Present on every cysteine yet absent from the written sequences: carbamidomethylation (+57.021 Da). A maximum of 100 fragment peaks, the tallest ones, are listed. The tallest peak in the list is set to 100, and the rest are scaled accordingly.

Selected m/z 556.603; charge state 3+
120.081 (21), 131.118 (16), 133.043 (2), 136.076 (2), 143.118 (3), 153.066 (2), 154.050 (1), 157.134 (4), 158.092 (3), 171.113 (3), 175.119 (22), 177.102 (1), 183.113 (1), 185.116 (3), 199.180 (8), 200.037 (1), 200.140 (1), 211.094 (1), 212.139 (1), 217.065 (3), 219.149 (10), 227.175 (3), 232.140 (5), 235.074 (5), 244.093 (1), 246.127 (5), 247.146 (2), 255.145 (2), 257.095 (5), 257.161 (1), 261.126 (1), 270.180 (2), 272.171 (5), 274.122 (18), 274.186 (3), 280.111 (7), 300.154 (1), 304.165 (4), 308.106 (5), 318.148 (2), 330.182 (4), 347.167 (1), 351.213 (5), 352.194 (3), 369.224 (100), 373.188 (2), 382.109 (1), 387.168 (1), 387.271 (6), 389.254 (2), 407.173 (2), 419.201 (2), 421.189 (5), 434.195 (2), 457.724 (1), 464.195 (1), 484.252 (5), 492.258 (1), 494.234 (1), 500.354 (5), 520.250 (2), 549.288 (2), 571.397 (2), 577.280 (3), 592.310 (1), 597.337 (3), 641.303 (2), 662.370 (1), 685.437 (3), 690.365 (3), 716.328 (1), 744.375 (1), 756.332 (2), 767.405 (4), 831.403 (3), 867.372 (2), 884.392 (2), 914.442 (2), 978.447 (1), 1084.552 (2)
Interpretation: LCFVGLM(+15.99)SM(+15.99)IDPPR (confidence 99%)
Share of listed intensity explained: 72% | Bonds covered: 11 of 13 | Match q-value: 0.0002
Matched peaks: 120.08 (imm F), 133.04 (imm C(cam)), 143.12 (int(GL-CO)), 158.09 (y1-NH3), 171.11 (int(GL)), 175.12 (y1), 185.12 (y3++), 217.07 (int(M(+15.99)S-H2O)), 219.15 (int(FV-CO)), 235.07 (int(M(+15.99)S)), 246.13 (a2), 247.15 (int(FV)), 255.15 (y2-NH3), 261.13 (int(LM(+15.99))), 270.18 (int(VGL)), 272.17 (y2), 274.12 (b2), 280.11 (int(CF-CO)), 304.17 (int(FVG)), 308.11 (int(CF)), 318.15 (int(GLM(+15.99))), 351.21 (y3-H2O), 352.19 (y3-NH3), 369.22 (y3), 382.11 (int(M(+15.99)SM(+15.99))), 407.17 (int(CFV)), 421.19 (b3), 464.20 (int(CFVG)), 484.25 (y4), 549.29 (a5), 577.28 (b5), 597.34 (y5), 662.37 (a6), 690.37 (b6), 744.38 (y6), 767.41 (y7-CH4SO), 831.40 (y7), 914.44 (y8-CH4SO), 978.45 (y8), 1084.55 (y10-CH4SO)

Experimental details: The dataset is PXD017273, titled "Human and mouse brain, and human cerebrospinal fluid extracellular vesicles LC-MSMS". Organisms in this study: Homo sapiens and Mus musculus. Recorded for this sample: material: cerebrospinal fluid extracellular vesicles; extract: phosphatidylserine affinity capture (MagCapture), in-gel digestion. The protein sample was treated with trypsin for digestion. Acquisition details: instrument Q Exactive HF, fragmentation HCD.